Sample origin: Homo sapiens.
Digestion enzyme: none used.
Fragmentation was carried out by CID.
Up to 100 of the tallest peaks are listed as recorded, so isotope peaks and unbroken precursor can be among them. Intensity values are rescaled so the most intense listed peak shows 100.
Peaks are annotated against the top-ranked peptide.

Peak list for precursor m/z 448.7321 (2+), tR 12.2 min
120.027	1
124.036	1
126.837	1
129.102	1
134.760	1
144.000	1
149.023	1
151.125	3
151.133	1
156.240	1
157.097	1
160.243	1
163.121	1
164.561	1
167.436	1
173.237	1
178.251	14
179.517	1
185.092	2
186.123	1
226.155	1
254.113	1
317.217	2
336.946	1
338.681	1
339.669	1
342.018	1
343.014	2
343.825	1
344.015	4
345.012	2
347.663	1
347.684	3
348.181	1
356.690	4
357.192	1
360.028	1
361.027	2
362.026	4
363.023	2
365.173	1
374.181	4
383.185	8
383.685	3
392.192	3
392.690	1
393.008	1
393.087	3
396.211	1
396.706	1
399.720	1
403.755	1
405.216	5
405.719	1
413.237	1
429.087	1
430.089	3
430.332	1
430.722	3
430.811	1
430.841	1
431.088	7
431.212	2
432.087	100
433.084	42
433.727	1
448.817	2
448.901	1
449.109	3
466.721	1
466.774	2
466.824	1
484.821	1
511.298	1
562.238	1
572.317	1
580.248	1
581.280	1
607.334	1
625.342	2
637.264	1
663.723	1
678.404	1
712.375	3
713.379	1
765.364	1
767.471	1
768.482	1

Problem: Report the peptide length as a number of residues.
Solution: It has 9 residues.

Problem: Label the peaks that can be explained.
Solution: 317.217 -> y3 +GKL, 511.298 -> y5 +GH, 625.342 -> y6 +N, 712.375 -> y7 +S, 356.690 -> y7²⁺, 405.216 -> y8²⁺ +P, 185.092 -> b2 +SP, 580.248 -> b6, 637.264 -> b7 +G, 765.364 -> b8 +K, 383.185 -> b8²⁺, 347.684 -> y7-H2O²⁺, 348.181 -> y7-NH3²⁺, 396.211 -> y8-H2O²⁺, 396.706 -> y8-NH3²⁺, 254.113 -> b3-H2O, 562.238 -> b6-H2O, 374.181 -> b8-H2O²⁺, 157.097 -> a2, 357.192 -> y7²⁺+i, 383.685 -> b8²⁺+i, 405.719 -> y8²⁺+i, 713.379 -> y7+i

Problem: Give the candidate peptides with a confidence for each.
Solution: SPSNGHGKL
Est. probability: 99%
Other candidates: none

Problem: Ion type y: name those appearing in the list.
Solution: y3, y5, y6, y7 and y8.

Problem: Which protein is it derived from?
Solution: Endonuclease/exonuclease/phosphatase family domain-containing protein 1 (EEPD1, Q7L9B9), residues 373 to 381.

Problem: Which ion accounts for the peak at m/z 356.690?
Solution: It is y7²⁺ at m/z 356.690: the last 7 residues (SNGHGKL), charge 2+.